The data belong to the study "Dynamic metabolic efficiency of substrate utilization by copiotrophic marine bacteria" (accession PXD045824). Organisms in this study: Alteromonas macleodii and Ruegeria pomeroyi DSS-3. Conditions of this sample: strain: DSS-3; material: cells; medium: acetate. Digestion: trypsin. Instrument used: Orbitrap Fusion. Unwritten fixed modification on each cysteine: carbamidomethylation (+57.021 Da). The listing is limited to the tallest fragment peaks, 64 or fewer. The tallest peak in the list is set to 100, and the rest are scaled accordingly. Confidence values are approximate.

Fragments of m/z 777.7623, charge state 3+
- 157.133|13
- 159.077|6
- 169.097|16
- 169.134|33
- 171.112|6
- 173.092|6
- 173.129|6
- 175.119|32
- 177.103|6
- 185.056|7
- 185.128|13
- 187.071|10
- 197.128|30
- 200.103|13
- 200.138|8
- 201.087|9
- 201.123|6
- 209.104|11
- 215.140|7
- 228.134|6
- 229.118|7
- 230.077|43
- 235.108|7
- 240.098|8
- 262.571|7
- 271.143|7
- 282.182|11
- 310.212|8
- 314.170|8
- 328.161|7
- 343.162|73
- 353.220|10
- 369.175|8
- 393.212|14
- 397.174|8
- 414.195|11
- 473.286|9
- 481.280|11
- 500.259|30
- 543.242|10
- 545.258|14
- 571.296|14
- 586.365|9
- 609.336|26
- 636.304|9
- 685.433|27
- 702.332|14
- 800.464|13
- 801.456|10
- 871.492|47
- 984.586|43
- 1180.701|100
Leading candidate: NDLAEPAIAQQPVIADVLNALR
Match probability: 99%
Elemental formula: C102H171N29O33 | Mass error: +2.4 ppm | Cleavages seen: 12 of 21 | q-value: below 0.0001 | From protein: 4-diphosphocytidyl-2-C-methyl-D-erythritol kinase (ispE, Q5LX98) | Location: 208-229 | Organism: Ruegeria pomeroyi | Neutral mass: 2330.265 Da | Order not shown by the fragments: N1-D2, P6-Q11, P12-V13, N19-L21
What each peak is: 157.133 int. LA-CO; 159.077 int. AD-CO; 169.097 int. PA; 169.134 int. PV-CO; 173.092 int. AE-CO; 175.119 y1; 185.128 int. LA; 187.071 int. AD; 197.128 int. PV; 200.103 int. AQ; 200.138 int. LN-CO; 201.087 int. AE; 201.123 int. DL-CO; 228.134 int. LN; 229.118 int. DL; 230.077 b2; 282.182 int. PAI; 310.212 int. PVI; 314.170 int. LAE; 328.161 int. AQQ; 343.162 b3; 353.220 int. PAIA; 369.175 int. AEPA; 397.174 b4-NH3; 414.195 b4; 473.286 y4; 481.280 int. PAIAQ; 543.242 b5; 586.365 y5; 609.336 int. PAIAQQ; 685.433 y6; 800.464 y7; 871.492 y8; 984.586 y9; 1180.701 y11